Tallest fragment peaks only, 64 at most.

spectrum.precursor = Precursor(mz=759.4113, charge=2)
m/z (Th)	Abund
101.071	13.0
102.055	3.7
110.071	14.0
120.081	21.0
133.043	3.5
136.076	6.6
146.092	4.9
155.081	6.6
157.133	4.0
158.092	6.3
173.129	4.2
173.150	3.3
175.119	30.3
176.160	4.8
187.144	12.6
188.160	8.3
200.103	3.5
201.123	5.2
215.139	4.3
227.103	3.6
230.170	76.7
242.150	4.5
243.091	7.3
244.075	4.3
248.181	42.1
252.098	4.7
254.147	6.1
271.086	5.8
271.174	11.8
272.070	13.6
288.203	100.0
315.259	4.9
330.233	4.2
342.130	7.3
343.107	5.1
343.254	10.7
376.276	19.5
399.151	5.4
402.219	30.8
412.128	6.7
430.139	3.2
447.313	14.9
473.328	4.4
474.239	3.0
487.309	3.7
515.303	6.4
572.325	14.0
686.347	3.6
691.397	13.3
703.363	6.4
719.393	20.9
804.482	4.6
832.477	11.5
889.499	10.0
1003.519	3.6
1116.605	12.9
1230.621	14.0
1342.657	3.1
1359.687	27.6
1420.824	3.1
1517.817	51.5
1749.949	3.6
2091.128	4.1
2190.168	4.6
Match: [TMT6plex]-GDLGFLGPEDLR
Probability correct: 99%
Runners-up: nothing close
Mods: a TMT 6/10/11-plex tag on the N-terminus; Error: -0.5 ppm; Intensity explained: 59%; Bond coverage: 8 of 11; Protein: Hypoxia up-regulated protein 1 (HYOU1, Q9Y4L1); Residues: 498-509; Order not shown by the fragments: G1-D2, P8-D10
Ion assignments: 102.055 -> Imm-E, 120.081 -> Imm-F, 158.092 -> y1-NH3, 175.119 -> y1, 230.170 -> whole tag, 271.174 -> y2-NH3, 288.203 -> y2, 342.130 -> int PED, 399.151 -> int GPED, 402.219 -> b2, 487.309 -> a3, 515.303 -> b3, 572.325 -> b4, 686.347 -> y6, 691.397 -> a5, 719.393 -> b5, 804.482 -> a6, 832.477 -> b6, 889.499 -> b7, 1003.519 -> y9, 1116.605 -> y10, 1230.621 -> b10, 1517.817 -> prec

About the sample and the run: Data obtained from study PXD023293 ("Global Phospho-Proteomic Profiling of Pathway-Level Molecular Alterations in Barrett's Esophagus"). This sample is of Homo sapiens origin. Conditions of this sample: material: esophageal biopsy; multiplexed: Barrett's esophagus, paired adjacent normal and non-Barrett's control biopsies. Enzymatic digestion was performed using trypsin. The mass spectrometer was Q Exactive HF-X. Fragment peaks have been charge-reduced to 1+ wherever their charge could be determined.